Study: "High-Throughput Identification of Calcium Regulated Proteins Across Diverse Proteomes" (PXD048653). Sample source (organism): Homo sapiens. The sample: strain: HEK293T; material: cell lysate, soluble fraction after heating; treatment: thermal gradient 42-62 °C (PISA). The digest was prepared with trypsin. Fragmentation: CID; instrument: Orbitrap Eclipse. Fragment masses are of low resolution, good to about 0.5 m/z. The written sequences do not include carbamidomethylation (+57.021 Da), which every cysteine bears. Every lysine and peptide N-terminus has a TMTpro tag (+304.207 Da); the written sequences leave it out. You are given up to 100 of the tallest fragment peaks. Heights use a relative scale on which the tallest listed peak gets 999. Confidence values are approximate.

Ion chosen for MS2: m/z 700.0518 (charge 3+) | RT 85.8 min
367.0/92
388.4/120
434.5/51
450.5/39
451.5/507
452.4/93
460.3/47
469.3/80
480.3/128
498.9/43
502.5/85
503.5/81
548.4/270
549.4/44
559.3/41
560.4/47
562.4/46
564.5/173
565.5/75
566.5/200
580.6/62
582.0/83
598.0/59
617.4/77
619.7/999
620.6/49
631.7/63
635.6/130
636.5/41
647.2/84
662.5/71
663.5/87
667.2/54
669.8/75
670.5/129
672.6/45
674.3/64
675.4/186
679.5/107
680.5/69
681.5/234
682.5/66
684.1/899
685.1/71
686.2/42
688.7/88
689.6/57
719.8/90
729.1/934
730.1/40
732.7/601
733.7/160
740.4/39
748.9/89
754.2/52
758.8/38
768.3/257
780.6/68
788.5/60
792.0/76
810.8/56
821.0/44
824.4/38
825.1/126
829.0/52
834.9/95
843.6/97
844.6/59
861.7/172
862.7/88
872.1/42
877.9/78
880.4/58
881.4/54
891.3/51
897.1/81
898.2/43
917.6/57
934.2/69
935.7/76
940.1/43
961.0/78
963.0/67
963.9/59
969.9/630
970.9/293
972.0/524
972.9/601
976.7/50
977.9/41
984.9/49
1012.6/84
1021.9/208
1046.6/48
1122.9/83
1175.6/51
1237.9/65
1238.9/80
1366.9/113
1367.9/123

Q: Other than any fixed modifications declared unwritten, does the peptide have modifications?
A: No, nothing to report.

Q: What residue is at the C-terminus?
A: The residue is lysine (K).

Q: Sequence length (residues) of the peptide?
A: Its length is 12 residues.

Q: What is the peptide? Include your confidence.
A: RAFPCWDEPAIK (confident)

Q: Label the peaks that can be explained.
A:
- 451.5: y(1)
- 564.5: y(2)
- 635.6: y(3)
- 732.7: y(4)
- 367.0: y(4)^2
- 861.7: y(5)
- 976.7: y(6)
- 582.0: y(7)^2
- 679.5: b(3)
- 1237.9: b(7)
- 619.7: b(7)^2
- 1366.9: b(8)
- 684.1: b(8)^2
- 768.3: b(10)^2
- 843.6: y(5)-18
- 452.4: y(1) 13C
- 565.5: y(2) 13C
- 636.5: y(3) 13C
- 733.7: y(4) 13C
- 844.6: y(5)-18 13C
- 862.7: y(5) 13C

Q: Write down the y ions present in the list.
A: y1, y2, y3, y4, y5, y6 and y7.